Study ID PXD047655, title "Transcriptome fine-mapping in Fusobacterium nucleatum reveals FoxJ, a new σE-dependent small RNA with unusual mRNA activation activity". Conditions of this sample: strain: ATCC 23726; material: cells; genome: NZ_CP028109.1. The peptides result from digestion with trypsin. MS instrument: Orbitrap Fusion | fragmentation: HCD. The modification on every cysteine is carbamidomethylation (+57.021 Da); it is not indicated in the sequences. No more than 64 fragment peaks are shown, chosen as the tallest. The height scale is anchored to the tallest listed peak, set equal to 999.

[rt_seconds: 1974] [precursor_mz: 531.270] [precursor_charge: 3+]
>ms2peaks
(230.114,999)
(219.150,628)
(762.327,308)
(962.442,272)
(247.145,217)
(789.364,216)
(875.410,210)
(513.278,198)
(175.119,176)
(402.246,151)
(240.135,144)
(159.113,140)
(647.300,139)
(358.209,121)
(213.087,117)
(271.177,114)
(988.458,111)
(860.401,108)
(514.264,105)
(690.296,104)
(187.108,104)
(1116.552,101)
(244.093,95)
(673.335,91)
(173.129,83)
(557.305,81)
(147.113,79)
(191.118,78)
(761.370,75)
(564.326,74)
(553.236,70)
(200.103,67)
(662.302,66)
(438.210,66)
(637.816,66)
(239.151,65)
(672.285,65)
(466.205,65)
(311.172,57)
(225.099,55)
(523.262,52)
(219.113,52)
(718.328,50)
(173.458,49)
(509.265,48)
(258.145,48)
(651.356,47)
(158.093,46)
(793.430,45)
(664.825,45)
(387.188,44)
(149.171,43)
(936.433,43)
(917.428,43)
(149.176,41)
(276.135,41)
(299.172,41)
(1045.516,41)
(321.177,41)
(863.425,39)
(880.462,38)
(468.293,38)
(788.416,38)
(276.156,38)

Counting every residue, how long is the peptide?
Number of residues: 15.

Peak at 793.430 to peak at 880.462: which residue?
Gap 87.032: serine (S), residue mass 87.032.

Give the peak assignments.
y2 +PN: 230.11
y3 +K: 358.21
y5 +AQ: 557.31
y7 +HV: 793.43
y8 +S: 880.46
y9++ +H: 509.27
y12++ +GAE: 637.82
y13++ +A: 673.34
b2 +VF: 247.15
b9: 936.43
y2-NH3: 213.09
y13-NH3++: 664.83
a2: 219.15
int AGA: 200.10
int FAG: 276.14
int VAQ: 299.17

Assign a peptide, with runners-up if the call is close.
1. VFAGAEHSHVAQKPN [almost certain]

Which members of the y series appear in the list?
y2, y3, y5, y7, y8, y9, y12 and y13.

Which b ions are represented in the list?
b2 and b9.